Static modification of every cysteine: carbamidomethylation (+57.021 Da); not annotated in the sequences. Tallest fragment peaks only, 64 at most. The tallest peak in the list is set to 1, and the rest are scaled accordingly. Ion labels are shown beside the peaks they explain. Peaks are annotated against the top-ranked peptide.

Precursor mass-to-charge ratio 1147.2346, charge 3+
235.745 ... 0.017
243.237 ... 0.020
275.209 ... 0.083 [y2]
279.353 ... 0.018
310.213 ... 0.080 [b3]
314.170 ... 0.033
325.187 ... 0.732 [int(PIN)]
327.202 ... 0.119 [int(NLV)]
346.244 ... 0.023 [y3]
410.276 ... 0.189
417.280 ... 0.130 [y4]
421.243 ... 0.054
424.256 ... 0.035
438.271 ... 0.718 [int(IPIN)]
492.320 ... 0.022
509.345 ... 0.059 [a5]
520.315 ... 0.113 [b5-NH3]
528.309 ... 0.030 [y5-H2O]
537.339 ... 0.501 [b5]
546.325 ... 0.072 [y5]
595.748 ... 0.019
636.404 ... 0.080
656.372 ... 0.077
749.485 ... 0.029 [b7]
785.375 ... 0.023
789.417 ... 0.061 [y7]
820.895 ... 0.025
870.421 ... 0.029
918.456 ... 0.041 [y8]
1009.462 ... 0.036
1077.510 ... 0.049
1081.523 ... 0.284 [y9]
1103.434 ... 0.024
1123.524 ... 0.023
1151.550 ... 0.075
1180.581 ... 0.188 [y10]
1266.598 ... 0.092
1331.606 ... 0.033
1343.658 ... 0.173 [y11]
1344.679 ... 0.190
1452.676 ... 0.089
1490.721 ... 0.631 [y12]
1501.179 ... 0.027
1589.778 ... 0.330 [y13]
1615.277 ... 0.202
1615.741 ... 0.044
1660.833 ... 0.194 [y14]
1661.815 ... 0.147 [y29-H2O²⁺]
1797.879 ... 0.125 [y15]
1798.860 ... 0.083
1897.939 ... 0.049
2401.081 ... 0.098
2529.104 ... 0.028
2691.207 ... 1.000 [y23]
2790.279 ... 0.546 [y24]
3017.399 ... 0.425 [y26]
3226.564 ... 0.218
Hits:
  VIPINLVCETGMTDVHAVFYVYENEEAAKK | 99%
Chemical formula: C154H239N37O48S2
Precursor error: -0.6 ppm
Explained intensity: 77%
From protein: 30S ribosomal protein S24e (rps24e, A0A060HRP0)
Taxon: Nitrososphaera viennensis
Residues the ladder does not order: V1-P3, C8-V15, N24-E25

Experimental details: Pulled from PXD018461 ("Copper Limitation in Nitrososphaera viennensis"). Species: Nitrososphaera viennensis EN76. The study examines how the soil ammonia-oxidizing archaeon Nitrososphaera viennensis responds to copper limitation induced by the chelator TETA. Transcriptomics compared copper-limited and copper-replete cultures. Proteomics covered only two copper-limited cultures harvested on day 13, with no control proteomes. The sample: strain: EN76; material: cells; treatment: copper limitation (TETA chelator); time: 13 days; extract: TRIzol protein extract. Cleaved with trypsin. Instrument = Q Exactive Plus. The peak lists were processed by MaxQuant, which moves fragments of known charge to their 1+ m/z.